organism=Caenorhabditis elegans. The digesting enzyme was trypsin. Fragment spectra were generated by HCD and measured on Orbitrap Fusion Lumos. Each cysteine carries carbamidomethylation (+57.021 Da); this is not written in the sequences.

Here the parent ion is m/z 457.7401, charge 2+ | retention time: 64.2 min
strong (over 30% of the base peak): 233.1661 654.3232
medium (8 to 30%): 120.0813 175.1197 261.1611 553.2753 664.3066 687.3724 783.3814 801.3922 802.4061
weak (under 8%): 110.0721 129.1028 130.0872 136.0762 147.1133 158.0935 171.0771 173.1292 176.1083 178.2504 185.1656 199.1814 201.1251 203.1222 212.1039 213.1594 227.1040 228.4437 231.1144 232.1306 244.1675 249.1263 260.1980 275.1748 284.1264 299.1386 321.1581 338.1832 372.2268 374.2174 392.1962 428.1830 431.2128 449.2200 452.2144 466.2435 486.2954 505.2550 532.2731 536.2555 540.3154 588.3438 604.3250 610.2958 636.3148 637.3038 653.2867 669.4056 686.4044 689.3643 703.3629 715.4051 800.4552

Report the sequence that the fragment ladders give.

For the precursor at m/z 457.7401 in charge state 2+, the neutral mass is 913.466 Da.

Reading from the C-terminal end, the y series starts at water plus a proton (19.018):
y1 175.1197: +156.1019 = R
y2 338.1832: +163.0635 = Y
y3 466.2435: +128.0603 = Q
y4 553.2753: +87.0318 = S
y5 654.3232: +101.0479 = T
y6 801.3922: +147.0690 = F
Interval from the last y ion to the full peptide (MH+): 113.08 = L/I

So the match is LFTSQYR, and its mass works out to 913.466 Da. The ladders do not distinguish L from I.

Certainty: almost certain, 99%
Fragment ions: 120.0813 is immonium F; 136.0762 is immonium Y; 158.0935 is y1-NH3; 175.1197 is y1; 231.1144 is internal FT-H2O; 233.1661 is a2; 249.1263 is internal FT; 261.1611 is b2; 321.1581 is y2-NH3; 338.1832 is y2; 392.1962 is y6-H2O 2+; 466.2435 is y3; 553.2753 is y4; 636.3148 is y5-H2O; 654.3232 is y5; 783.3814 is y6-H2O; 801.3922 is y6